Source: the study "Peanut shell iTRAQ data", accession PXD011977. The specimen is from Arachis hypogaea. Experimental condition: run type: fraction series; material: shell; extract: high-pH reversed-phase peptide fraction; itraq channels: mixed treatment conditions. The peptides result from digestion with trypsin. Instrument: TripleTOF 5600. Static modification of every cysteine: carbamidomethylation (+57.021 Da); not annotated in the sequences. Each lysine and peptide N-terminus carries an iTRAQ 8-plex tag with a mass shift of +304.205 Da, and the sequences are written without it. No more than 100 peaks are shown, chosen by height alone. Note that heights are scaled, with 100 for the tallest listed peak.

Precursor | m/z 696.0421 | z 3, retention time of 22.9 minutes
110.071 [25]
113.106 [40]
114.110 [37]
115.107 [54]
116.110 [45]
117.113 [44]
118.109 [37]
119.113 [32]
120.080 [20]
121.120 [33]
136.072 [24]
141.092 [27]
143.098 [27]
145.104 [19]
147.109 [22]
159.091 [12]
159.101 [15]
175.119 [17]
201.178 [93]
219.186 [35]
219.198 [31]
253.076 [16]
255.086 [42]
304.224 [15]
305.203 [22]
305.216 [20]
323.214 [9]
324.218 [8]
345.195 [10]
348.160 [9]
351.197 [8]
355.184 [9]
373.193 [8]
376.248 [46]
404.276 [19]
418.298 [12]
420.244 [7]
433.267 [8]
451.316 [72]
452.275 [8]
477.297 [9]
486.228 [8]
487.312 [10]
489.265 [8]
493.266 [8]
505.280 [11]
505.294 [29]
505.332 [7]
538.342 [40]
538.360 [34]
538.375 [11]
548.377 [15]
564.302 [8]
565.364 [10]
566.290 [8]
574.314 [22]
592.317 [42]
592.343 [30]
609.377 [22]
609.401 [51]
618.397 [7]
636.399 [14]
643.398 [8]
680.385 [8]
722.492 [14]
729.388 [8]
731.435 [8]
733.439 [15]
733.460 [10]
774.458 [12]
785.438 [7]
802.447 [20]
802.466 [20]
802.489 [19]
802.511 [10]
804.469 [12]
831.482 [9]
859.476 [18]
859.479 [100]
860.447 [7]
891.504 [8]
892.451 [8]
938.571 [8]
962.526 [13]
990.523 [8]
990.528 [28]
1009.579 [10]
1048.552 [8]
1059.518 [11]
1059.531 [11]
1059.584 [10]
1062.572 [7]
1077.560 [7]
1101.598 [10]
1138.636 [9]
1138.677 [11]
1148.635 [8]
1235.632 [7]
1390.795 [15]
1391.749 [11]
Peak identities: y(1) = 451.316; y(2) = 538.342; y(3) = 609.377; y(3)²⁺ = 305.203; y(7) = 1009.579; b(1) = 376.248; b(2) = 505.294; b(3) = 592.317; b(5) = 802.466; b(6) = 859.479; b(7) = 990.523; b(8) = 1077.560; b(10) = 1235.632; b(3)-H2O = 574.314; b(8)-H2O = 1059.531; a(2) = 477.297; a(6) = 831.482; a(7) = 962.526; reporter = 113.106; reporter = 114.110; reporter = 115.107; reporter = 116.110; reporter = 117.113; reporter = 118.109; reporter = 119.113; reporter = 121.120
Best match: AESPLGMSASEIASK
Confidence: 99%
Competing matches: none in contention
Explained intensity: 42%; Backbone bonds with an ion: 11 of 14; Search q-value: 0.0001; From protein: O-methyltransferase domain-containing protein (Ahy_B10g106469, A0A444XAY6); Residues: 48-62; Neutral mass: 2085.104 Da; Order taken from the database: P4-L5, A9-S10, E11-I12